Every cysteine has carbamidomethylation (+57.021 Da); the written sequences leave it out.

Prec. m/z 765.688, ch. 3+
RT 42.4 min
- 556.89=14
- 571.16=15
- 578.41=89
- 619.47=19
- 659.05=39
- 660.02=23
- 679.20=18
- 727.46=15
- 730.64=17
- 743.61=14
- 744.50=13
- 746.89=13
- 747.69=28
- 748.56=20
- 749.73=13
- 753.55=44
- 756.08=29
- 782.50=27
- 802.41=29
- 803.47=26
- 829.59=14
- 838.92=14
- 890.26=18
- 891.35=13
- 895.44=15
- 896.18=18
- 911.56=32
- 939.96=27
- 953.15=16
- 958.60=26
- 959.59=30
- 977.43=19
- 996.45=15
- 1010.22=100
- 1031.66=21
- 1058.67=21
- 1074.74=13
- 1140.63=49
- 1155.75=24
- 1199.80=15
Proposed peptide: FENDIRSDYPFEYTEIEK
Reliability: 99%
Not ruled out: n/a
Modified residues: none | Formula: C104H147N23O36 | Matched intensity: 44% | Bonds covered: 8 of 17 | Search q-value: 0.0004 | Species: Bacillus subtilis | Specificity: one end was not made by the enzyme | Order not shown by the fragments: I5-Y9, Y13-K18
Fragment assignments:
- 556.89=14 "?"
- 571.16=15 "b9(2+)"
- 578.41=89 "y9(2+)"
- 619.47=19 "?"
- 659.05=39 "?"
- 660.02=23 "?"
- 679.20=18 "?"
- 727.46=15 "?"
- 730.64=17 "?"
- 743.61=14 "?"
- 744.50=13 "?"
- 746.89=13 "?"
- 747.69=28 "?"
- 748.56=20 "?"
- 749.73=13 "?"
- 753.55=44 "?"
- 756.08=29 "?"
- 782.50=27 "y6"
- 802.41=29 "?"
- 803.47=26 "?"
- 829.59=14 "?"
- 838.92=14 "y13(2+) or b13(2+)"
- 890.26=18 "?"
- 891.35=13 "?"
- 895.44=15 "y14(2+)"
- 896.18=18 "?"
- 911.56=32 "y7"
- 939.96=27 "?"
- 953.15=16 "y15(2+)"
- 958.60=26 "?"
- 959.59=30 "b8-18"
- 977.43=19 "?"
- 996.45=15 "?"
- 1010.22=100 "y16(2+)"
- 1031.66=21 "?"
- 1058.67=21 "y8"
- 1074.74=13 "y17(2+)"
- 1140.63=49 "b9"
- 1155.75=24 "y9"
- 1199.80=15 "?"

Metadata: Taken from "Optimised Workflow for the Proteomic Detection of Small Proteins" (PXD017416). Biological source: Bacillus subtilis subsp. subtilis str. 168. Protein digestion was performed with trypsin. Fragmentation by CID. Expect fragment mass errors of up to 0.5 m/z.